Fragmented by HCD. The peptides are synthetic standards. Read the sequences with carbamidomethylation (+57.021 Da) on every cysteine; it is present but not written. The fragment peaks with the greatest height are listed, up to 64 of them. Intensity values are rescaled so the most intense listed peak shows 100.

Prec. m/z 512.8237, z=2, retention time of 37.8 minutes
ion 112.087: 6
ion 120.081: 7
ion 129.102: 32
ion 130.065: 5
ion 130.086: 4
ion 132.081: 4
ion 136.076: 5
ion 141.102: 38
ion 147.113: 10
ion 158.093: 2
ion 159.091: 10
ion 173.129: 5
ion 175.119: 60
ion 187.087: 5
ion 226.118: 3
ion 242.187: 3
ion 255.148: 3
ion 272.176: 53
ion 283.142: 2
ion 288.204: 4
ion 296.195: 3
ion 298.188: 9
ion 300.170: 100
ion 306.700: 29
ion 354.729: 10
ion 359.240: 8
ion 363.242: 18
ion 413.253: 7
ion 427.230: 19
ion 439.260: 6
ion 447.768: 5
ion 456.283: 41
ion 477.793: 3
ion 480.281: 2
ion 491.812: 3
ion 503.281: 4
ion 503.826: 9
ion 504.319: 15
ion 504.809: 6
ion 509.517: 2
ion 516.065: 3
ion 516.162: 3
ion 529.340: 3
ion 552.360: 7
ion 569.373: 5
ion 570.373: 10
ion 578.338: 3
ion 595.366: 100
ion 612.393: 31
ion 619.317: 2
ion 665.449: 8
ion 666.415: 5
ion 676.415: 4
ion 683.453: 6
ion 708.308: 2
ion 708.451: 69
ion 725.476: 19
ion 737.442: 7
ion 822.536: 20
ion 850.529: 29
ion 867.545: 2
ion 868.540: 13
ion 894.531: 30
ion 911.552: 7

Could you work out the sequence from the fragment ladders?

A precursor at m/z 512.8237 with charge 2+ means a neutral mass of 1023.633 Da.

y ladder as read from the C-terminus, with water plus a proton (19.018) as the base:
y1 175.119: +156.101 = R
y2 288.204: +113.085 = L/I
y3 359.240: +71.036 = A
y5 612.393: +253.153 = a gap that could be P + R
y6 725.476: +113.083 = L/I
y7 911.552: +186.076 = W
From the last y ion up to MH+: 113.09 = L/I

b series read N-terminus first; origin at a proton (1.007):
b2 300.170: +299.163 = a gap that could be L/I + W
b3 413.253: +113.083 = L/I
b? 737.442: +324.189 = a gap that this step does not resolve
b? 850.529: +113.087 = L/I
Between the last b ion and the whole peptide (MH+ - H2O): 156.10 = R

Reading, N- to C-terminus: LWL[253.153 Da]ALR (unresolved stretches are given as masses). Each L may be isoleucine.

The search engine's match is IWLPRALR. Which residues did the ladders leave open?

Gap 253.153 -> PR (253.154)
The whole peptide comes to 1023.634 Da, against 1023.633 measured.

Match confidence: 0.99
Explained peaks: immonium R-NH3 at 112.087, y1-NH3 at 158.093, immonium W at 159.091, y1 at 175.119, a2 at 272.176, y2 at 288.204, y5-NH3^2+ at 298.188, b2 at 300.170, y5^2+ at 306.700, y6-NH3^2+ at 354.729, y3 at 359.240, y6^2+ at 363.242, b3 at 413.253, y7-NH3^2+ at 447.768, y7^2+ at 456.283, y5-NH3 at 595.366, y5 at 612.393, y6-NH3 at 708.451, y6 at 725.476, b6 at 737.442, a7 at 822.536, b7 at 850.529, y7-NH3 at 894.531, y7 at 911.552